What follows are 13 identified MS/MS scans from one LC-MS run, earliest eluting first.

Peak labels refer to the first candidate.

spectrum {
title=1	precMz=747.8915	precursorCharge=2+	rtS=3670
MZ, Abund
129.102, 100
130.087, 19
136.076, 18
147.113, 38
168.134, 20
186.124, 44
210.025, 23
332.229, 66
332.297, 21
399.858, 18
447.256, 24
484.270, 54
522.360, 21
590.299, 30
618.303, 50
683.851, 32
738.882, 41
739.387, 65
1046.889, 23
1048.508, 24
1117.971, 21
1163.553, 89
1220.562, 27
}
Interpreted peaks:
* 147.113 = y1
* 332.229 = y3
* 447.256 = y4
* 618.303 = b5
* 1048.508 = b9
* 1163.553 = b10
* 1220.562 = b11
* 129.102 = y1-H2O
* 130.087 = y1-NH3
* 738.882 = parent-H2O++
* 739.387 = parent-NH3++
* 186.124 = internal GK
* 136.076 = immonium Y
Call: ERGQFPGYLDGKK
Reliability: good

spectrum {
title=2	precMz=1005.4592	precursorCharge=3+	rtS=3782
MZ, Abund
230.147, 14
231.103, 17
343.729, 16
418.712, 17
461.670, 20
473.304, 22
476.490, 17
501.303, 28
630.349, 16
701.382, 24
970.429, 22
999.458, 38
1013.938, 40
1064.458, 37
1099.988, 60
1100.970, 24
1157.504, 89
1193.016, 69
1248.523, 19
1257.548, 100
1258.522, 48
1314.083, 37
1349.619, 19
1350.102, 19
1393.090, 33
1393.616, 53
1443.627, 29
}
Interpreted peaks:
* 970.429 = y17++
* 1013.938 = y18++
* 1064.458 = y19++
* 1099.988 = y20++
* 1157.504 = y21++
* 1193.016 = y22++
* 1257.548 = y23++
* 1314.083 = y24++
* 1349.619 = y25++
* 1393.090 = y26++
* 1443.627 = y27++
* 230.147 = b2
* 501.303 = b5
* 630.349 = b6
* 701.382 = b7
* 1248.523 = y23-H2O++
* 999.458 = parent-H2O+++
Call: KTSAIEADATSGSGSTTMEEEQRQQSER
Reliability: good

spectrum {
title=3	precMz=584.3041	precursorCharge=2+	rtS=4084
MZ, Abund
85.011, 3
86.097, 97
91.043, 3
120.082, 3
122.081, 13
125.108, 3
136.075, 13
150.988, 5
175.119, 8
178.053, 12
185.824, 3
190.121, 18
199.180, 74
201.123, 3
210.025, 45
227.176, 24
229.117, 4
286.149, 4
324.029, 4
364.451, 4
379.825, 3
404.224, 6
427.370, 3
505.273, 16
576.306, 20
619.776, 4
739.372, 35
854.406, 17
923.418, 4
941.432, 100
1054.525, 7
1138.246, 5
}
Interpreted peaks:
* 175.119 = y1
* 404.224 = y3
* 505.273 = y4
* 576.306 = y5
* 739.372 = y6
* 854.406 = y7
* 941.432 = y8
* 1054.525 = y9
* 227.176 = b2
* 286.149 = y2-NH3
* 923.418 = y8-H2O
* 199.180 = a2
* 201.123 = internal LS
* 86.097 = immonium L/I
* 136.075 = immonium Y
Call: LLSDYATTQR
Reliability: firm

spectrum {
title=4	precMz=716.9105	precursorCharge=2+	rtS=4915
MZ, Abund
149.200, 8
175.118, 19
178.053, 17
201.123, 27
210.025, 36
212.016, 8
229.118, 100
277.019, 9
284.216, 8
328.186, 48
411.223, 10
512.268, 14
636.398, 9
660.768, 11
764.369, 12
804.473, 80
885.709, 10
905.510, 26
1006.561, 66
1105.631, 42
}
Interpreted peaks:
* 175.118 = y1
* 804.473 = y7
* 905.510 = y8
* 1006.561 = y9
* 1105.631 = y10
* 229.118 = b2
* 328.186 = b3
* 201.123 = a2
Call: VEVVTTPAGYLKR
Reliability: firm

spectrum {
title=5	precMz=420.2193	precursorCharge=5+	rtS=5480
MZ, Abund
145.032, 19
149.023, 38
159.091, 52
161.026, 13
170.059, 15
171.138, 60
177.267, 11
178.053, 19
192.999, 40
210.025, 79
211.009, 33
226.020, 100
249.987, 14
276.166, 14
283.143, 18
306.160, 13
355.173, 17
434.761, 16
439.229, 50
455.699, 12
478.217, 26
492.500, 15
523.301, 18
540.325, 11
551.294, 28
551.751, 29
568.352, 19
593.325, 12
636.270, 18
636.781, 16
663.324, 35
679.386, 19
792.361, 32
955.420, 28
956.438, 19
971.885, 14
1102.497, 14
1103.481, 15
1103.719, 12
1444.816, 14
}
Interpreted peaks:
* 276.166 = y2
* 439.229 = y3
* 663.324 = y5
* 792.361 = y6
* 955.420 = y7
* 478.217 = y7++
* 1102.497 = y8
* 551.751 = y8++
* 636.270 = y9-NH3++
* 159.091 = immonium W
Call: IQSRPVKWFYESHYTR
Reliability: good

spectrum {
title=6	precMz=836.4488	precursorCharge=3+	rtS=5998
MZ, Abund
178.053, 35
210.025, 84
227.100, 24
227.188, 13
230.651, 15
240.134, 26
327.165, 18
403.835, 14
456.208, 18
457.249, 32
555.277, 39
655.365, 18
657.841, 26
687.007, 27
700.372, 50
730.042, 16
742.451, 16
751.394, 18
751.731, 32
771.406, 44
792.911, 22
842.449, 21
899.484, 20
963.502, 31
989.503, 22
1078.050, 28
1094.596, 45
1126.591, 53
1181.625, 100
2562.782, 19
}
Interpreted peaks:
* 457.249 = y4
* 700.372 = y7
* 771.406 = y8
* 842.449 = y9
* 1181.625 = y12
* 655.365 = y13++
* 792.911 = y15++
* 963.502 = y18++
* 1078.050 = y20++
* 1126.591 = y21++
* 751.394 = y21+++
* 227.100 = internal PE
* 327.165 = internal PTQ
* 456.208 = internal PTQE
* 555.277 = internal PTQEV
* 751.731 = y21+++ isotope
Call: AAIPTQEVLM[+15.9949]QKPELAAGSVPNAR
Reliability: good

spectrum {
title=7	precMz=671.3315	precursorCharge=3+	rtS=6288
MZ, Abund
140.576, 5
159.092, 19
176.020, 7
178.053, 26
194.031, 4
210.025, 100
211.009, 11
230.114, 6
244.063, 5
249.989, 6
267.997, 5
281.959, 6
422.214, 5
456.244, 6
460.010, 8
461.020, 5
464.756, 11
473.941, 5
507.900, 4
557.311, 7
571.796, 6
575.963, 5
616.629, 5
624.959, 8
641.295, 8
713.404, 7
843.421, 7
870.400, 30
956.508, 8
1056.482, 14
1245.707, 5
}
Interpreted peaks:
* 641.295 = y5
* 870.400 = y7
* 1056.482 = y8
* 843.421 = b7
* 422.214 = b7++
* 956.508 = b8
* 571.796 = b9++
* 159.092 = immonium W
Call: KKEEAEQLWTQYMAEK
Reliability: good

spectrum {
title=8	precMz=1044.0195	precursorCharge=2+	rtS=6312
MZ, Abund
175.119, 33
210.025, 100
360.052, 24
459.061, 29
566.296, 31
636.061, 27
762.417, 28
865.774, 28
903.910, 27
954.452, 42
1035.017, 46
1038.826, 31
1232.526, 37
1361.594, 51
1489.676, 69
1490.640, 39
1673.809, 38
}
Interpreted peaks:
* 175.119 = y1
* 566.296 = y4
* 954.452 = y8
* 1232.526 = y10
* 1361.594 = y11
* 1489.676 = y12
* 1673.809 = y14
* 1035.017 = parent-H2O++
Call: KGIDALKEYDSATEDIYR
Reliability: good

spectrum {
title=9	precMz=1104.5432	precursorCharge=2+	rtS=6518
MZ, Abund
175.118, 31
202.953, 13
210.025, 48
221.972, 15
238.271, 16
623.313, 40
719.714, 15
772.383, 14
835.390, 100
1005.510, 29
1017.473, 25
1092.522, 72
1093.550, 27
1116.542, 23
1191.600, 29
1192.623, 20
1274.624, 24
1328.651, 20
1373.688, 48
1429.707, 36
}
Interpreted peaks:
* 175.118 = y1
* 623.313 = y5
* 835.390 = y7
* 1005.510 = y9
* 1092.522 = y10
* 1191.600 = y11
* 1328.651 = y12
* 1429.707 = y13
* 1017.473 = b9
* 1116.542 = b10
* 1274.624 = b12
* 1373.688 = b13
Call: ALLTC[+57.0215]GYTHVSAVPDAVYDR
Reliability: good

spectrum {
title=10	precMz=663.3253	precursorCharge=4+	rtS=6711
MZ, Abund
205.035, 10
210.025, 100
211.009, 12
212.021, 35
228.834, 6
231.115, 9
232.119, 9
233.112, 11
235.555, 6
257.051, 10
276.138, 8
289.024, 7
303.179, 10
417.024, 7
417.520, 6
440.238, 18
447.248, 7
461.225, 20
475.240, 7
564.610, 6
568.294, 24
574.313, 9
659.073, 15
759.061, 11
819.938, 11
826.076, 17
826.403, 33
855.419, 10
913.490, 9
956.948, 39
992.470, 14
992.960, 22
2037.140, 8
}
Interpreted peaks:
* 303.179 = y2
* 440.238 = y3
* 568.294 = y4
* 826.076 = y21+++
* 956.948 = b17++
* 992.470 = b18++
* 276.138 = y4-NH3++
* 659.073 = parent-NH3++++
* 826.403 = y21+++ isotope
Call: SSSDAIREEMHRLVEGDAVQHQR
Reliability: good

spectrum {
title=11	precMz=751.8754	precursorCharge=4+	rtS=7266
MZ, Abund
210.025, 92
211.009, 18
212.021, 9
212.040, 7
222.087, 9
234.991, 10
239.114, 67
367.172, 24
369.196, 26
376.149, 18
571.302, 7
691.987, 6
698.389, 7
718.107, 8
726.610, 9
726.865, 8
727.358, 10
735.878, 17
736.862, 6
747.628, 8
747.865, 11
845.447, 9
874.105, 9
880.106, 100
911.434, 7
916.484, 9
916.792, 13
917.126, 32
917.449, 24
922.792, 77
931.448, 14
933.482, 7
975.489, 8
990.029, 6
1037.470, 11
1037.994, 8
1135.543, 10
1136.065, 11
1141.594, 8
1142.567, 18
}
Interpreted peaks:
* 369.196 = y3
* 735.878 = y12++
* 931.448 = y15++
* 1037.470 = y17++
* 691.987 = y17+++
* 1142.567 = y19++
* 880.106 = y22+++
* 922.792 = y23+++
* 726.610 = y24++++
* 239.114 = b2
* 367.172 = b3
* 727.358 = b18+++
* 726.865 = y12-H2O++
* 747.628 = parent-NH3++++
Call: THQPTRPLPDFEDVFERNVEIDGHR
Reliability: good

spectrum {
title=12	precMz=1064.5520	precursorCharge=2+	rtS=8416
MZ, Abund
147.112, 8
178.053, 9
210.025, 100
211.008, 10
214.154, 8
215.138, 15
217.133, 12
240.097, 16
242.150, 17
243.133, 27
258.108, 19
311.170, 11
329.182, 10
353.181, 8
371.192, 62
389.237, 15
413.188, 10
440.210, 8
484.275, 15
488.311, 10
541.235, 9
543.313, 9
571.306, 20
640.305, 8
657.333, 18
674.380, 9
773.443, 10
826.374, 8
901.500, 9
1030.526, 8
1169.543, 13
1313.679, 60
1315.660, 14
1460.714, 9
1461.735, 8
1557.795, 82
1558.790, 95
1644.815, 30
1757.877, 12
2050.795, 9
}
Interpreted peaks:
* 147.112 = y1
* 389.237 = y3
* 488.311 = y4
* 674.380 = y6
* 773.443 = y7
* 901.500 = y8
* 1030.526 = y9
* 1313.679 = y11
* 657.333 = y11++
* 1460.714 = y12
* 1557.795 = y13
* 1644.815 = y14
* 1757.877 = y15
* 243.133 = b2
* 371.192 = b3
* 484.275 = b4
* 571.306 = b5
* 353.181 = b3-H2O
* 215.138 = a2
* 543.313 = a5
* 214.154 = internal QL-CO
* 240.097 = internal EQ-H2O
* 242.150 = internal QL
* 258.108 = internal EQ
* 311.170 = internal QLS-H2O
* 329.182 = internal QLS
* 541.235 = internal PWEQ
* 640.305 = internal PWEQV
* 1558.790 = y13 isotope
Call: LEQLSPFPWEQVADVLEK
Reliability: firm

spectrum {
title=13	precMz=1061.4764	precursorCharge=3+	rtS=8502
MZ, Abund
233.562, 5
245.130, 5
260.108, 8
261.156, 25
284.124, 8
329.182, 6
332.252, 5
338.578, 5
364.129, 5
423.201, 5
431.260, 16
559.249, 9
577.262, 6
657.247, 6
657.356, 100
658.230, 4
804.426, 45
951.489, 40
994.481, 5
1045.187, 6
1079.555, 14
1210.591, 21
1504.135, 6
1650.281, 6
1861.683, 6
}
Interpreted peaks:
* 261.156 = y3
* 431.260 = y5
* 657.356 = y7
* 329.182 = y7++
* 804.426 = y8
* 951.489 = y9
* 1079.555 = y10
* 1210.591 = y11
* 577.262 = b5
* 559.249 = b5-H2O
* 245.130 = internal LM
* 260.108 = internal C[+57.0215]V
* 284.124 = internal PEG
* 423.201 = internal QFF
Call: LSFNDINSMYC[+57.0215]VGNDELMQFFPEGLGGK
Reliability: good

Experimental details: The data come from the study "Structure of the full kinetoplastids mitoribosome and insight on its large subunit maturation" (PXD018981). The study covers Leishmania tarentolae and Trypanosoma cruzi cruzi. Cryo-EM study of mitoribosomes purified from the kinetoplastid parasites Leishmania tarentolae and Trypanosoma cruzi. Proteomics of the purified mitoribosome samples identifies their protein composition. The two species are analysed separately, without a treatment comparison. Protease for the digest: trypsin. Spectra from Q Exactive.